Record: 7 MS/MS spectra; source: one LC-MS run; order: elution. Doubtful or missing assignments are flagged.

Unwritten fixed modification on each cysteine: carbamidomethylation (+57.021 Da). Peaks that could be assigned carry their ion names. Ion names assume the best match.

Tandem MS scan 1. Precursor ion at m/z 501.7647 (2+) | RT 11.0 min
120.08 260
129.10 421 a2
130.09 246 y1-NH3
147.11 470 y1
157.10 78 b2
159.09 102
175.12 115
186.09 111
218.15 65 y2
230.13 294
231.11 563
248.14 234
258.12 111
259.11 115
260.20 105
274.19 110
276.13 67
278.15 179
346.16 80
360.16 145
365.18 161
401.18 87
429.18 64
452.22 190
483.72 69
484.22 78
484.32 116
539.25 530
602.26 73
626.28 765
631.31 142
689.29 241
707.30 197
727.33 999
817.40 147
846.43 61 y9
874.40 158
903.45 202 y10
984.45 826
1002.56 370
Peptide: VGGSGVN(deam)VNAK - 0.45; alternatively VGGSGVNVN(deam)AK - 0.30
Observed mass: 1001.515 Da

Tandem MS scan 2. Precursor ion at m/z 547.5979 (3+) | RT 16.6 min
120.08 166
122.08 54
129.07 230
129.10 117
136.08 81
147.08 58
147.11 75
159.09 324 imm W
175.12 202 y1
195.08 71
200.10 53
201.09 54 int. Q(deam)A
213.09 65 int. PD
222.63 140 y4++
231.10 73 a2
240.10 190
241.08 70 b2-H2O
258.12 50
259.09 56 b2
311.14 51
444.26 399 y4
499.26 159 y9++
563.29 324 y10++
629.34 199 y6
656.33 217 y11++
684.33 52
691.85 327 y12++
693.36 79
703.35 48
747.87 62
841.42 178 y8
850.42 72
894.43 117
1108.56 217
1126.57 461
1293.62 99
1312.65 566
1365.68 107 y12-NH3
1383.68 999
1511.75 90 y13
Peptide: EQ(deam)AWQRPDGQPATR - 0.90
Elemental formula: C69H105N23O24; Observed mass: 1639.772 Da

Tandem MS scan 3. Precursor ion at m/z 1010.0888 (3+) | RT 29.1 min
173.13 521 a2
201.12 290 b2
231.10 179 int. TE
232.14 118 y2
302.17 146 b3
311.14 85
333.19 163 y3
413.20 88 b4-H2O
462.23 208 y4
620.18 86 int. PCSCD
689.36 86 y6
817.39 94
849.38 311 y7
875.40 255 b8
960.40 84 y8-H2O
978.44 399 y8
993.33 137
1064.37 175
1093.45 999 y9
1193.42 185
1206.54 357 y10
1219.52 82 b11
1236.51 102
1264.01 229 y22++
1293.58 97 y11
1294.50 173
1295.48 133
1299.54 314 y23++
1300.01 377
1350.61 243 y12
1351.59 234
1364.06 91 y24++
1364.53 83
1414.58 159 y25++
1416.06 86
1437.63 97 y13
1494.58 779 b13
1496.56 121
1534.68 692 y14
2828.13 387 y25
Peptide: SLTEAGCRPCSCDPSGSIDECNIETGR - 0.99
Elemental formula: C116H190N38O49S4; Observed mass: 3027.245 Da; Specificity: one end was not made by the enzyme

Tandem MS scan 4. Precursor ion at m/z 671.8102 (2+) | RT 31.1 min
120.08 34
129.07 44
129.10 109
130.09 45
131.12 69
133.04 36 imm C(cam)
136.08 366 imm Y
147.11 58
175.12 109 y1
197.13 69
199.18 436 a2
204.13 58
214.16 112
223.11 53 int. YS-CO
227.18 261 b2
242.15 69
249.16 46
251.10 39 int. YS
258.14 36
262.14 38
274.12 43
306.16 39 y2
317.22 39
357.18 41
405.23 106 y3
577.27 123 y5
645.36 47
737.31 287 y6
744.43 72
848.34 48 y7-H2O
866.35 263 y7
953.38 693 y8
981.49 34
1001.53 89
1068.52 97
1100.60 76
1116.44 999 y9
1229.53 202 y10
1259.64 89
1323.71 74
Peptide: ILYSQ(deam)CGDVMR - 0.99
Elemental formula: C56H91N15O19S2; Observed mass: 1341.606 Da

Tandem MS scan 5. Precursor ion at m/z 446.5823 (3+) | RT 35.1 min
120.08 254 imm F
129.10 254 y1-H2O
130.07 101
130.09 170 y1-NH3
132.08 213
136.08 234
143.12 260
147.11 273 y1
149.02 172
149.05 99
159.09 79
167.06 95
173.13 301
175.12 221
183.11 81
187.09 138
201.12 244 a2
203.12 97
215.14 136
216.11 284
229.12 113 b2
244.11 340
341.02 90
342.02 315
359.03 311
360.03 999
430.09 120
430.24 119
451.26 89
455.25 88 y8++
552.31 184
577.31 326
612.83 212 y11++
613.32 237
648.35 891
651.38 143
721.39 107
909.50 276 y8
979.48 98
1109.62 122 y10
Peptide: IDSLSSFK(me)EAVK - 0.30; alternatively IDSLSSFKE(me)AVK - 0.10
Observed mass: 1336.725 Da

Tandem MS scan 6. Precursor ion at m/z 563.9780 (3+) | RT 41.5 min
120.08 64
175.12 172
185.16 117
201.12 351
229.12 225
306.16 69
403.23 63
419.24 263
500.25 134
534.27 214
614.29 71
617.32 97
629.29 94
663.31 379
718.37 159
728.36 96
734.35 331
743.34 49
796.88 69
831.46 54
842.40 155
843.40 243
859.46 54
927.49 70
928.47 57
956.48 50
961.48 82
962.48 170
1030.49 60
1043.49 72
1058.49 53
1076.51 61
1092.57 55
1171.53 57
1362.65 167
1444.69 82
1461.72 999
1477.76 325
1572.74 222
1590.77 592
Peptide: no confident match
Observed mass: 1688.912 Da

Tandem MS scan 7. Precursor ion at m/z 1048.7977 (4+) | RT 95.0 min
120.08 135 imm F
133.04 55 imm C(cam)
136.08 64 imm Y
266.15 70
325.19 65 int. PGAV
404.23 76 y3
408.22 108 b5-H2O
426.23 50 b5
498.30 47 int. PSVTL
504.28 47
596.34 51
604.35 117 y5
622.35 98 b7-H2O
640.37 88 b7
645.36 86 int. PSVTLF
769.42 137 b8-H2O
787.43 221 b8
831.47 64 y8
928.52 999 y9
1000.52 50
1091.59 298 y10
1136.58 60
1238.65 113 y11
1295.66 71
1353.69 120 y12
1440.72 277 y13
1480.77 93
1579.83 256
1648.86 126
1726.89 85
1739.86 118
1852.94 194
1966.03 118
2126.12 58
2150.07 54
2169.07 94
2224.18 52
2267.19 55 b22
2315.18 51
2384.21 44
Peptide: AAPSVTLFPPSSEELQANK(me)ATLVCLISDFYPGAVTVAWK - 0.25; alternatively AAPSVTLFPPSSE(me)ELQANKATLVCLISDFYPGAVTVAWK - 0.05; alternatively AAPSVTLFPPSSEE(me)LQANKATLVCLISDFYPGAVTVAWK - 0.05
Observed mass: 4191.162 Da

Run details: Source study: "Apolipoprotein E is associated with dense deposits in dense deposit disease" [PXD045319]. The sample under study is from Homo sapiens. Conditions of this sample: material: laser-microdissected glomeruli (FFPE kidney biopsy). Protease for the digest: trypsin.